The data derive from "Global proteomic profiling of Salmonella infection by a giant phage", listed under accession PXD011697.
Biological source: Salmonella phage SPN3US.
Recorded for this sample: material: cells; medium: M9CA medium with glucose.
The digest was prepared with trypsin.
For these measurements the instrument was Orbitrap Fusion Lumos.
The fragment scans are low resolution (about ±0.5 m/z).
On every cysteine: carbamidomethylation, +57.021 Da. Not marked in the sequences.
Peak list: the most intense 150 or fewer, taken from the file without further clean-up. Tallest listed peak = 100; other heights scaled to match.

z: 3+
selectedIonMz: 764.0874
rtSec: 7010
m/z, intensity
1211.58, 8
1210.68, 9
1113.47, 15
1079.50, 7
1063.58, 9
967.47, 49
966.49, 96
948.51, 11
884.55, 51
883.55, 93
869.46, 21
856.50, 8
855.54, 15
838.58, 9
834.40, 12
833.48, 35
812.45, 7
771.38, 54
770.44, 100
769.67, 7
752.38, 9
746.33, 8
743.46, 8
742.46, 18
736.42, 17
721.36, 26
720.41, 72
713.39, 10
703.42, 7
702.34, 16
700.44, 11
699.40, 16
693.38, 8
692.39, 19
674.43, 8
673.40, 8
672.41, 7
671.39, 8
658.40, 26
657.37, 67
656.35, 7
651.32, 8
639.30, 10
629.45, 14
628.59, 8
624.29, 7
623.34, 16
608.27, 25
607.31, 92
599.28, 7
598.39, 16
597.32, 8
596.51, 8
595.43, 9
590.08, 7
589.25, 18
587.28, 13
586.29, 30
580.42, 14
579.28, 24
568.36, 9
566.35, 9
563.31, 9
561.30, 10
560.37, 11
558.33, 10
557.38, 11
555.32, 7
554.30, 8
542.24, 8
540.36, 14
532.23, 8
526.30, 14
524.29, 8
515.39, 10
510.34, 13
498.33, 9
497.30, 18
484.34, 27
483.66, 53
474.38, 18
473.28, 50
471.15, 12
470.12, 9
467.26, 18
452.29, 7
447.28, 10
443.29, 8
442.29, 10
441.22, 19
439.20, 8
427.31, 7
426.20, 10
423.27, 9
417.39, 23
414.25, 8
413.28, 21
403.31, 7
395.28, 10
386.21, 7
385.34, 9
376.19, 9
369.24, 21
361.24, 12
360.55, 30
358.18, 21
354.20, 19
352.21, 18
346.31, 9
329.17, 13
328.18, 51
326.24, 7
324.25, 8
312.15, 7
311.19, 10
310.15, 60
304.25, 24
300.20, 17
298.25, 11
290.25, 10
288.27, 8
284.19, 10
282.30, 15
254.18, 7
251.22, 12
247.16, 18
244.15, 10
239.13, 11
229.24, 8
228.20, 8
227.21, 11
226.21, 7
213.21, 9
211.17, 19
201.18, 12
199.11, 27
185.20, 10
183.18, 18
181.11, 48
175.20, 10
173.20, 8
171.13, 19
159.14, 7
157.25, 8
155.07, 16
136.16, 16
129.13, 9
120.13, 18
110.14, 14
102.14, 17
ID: VFLIFYIACVVITWAVYGR
Confidence: 0.45
Assigned peaks:
120.13,imm. F
136.16,imm. Y
159.14,imm. W
175.20,y1
247.16,b2
395.28,y3
473.28,b4
474.38,b4 M+1
720.41,b12++
770.44,b13++
948.51,b16++ or y8-NH3
966.49,y16++